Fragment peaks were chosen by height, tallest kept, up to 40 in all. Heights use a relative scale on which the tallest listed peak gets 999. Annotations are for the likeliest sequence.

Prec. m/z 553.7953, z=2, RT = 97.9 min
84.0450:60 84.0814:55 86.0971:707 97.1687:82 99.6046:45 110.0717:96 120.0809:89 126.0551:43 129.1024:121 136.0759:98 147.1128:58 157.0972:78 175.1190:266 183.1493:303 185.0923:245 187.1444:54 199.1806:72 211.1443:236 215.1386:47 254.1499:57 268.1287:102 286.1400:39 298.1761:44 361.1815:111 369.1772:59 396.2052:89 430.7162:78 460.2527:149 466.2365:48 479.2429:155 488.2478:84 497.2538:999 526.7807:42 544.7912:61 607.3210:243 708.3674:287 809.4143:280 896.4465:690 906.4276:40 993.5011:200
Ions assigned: imm. L/I = 86.0971; imm. F = 120.0809; internal PS-CO = 157.0972; y1 = 175.1190; a2 = 183.1493; internal PS = 185.0923; b2 = 211.1443; internal PST-H2O = 268.1287; internal PST = 286.1400; b3 = 298.1761; y3 = 361.1815; y7-H2O++ = 396.2052; y4 = 460.2527; y9-H2O++ = 488.2478; y9++ = 497.2538; parent-H2O++ = 544.7912; y5 = 607.3210; y6 = 708.3674; y7 = 809.4143; y8 = 896.4465; y9 = 993.5011
Shortlist:
1. LPSTTFVADR: confident, 99%
PTMs: none
Molecular formula: C49H79N13O16
Monoisotopic mass: 1105.5768 Da
Intensity explained: 80%
Bonds covered: 8 of 9
Neutral mass: 1105.576 Da

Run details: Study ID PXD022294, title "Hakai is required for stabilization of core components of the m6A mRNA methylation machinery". This one is from Drosophila melanogaster. The study asks how the E3 ubiquitin ligase Hakai contributes to the m6A mRNA methyltransferase complex in Drosophila S2R+ cells. Proteome analyses compared Hakai-depleted cells with lacZ dsRNA control cells using SILAC forward and reverse label swaps, and label-free proteomes were acquired for control knockdowns. Digested with trypsin. The spectra come from Q Exactive Plus, and fragmentation was by HCD.